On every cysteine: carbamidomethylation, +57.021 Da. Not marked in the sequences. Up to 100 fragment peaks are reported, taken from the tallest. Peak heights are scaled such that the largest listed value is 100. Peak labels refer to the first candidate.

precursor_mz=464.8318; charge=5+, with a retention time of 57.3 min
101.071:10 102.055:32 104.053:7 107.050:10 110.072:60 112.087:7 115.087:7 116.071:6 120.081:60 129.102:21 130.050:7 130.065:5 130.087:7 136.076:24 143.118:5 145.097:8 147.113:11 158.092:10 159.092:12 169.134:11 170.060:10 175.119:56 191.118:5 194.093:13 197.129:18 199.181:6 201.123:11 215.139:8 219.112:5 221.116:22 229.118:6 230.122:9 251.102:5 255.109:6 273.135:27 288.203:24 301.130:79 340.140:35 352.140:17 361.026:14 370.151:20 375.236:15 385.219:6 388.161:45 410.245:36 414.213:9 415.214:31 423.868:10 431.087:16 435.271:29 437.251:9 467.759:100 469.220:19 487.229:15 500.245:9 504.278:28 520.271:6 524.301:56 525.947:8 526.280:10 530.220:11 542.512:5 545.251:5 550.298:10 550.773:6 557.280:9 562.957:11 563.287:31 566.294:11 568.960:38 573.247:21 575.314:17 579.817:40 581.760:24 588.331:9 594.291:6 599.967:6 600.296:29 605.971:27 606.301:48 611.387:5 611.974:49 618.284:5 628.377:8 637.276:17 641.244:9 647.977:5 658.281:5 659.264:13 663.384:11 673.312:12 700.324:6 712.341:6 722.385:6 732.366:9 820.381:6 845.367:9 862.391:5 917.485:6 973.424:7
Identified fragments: y1 +R (175.119), y2 +I (288.203), y3 +F (435.271), y4 +D (550.298), y5 +L (663.384), y6++ +R (410.245), y7++ +D (467.759), y8++ +I (524.301), y9++ +Q (588.331), y12+++ +RED (525.947), y13+++ +E (568.960), y14+++ +E (611.974), b2 +HY (301.130), b3 +S (388.161), b4 +V (487.229), b9++ (573.247), b10++ +Q (637.276), y1-NH3 (158.092), y7-NH3 (917.485), y9-NH3++ (579.817), b3-H2O (370.151), b4-H2O (469.220), b13-H2O++ (820.381), a2 (273.135), int VE-CO (201.123), int VE (229.118), int YS (251.102), int IDR (385.219), int DRLD (500.245), int ERED (530.220), imm Q (101.071), imm E (102.055), imm H (110.072), imm R-NH3 (112.087), imm F (120.081), imm Y (136.076), y12+++ M+1 (526.280)
Leading candidate: HYSVEEREDQIDRLDFIR (99%)
Modifications: none; Molecular formula: C100H154N30O34; Calculated monoisotopic mass: 2319.1244 Da; Matched intensity: 56%; Protein match: Mitofusin-1 (MFN1, Q8IWA4); Position in protein: 367-384; Taxon: Homo sapiens; Order not shown by the fragments: H1-Y2, R7-D9

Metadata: Organism: Homo sapiens. Sample details: material: bladder tissue; method: LC-MS/MS, Q Exactive HF. Digest: trypsin. Peptides were fragmented with HCD.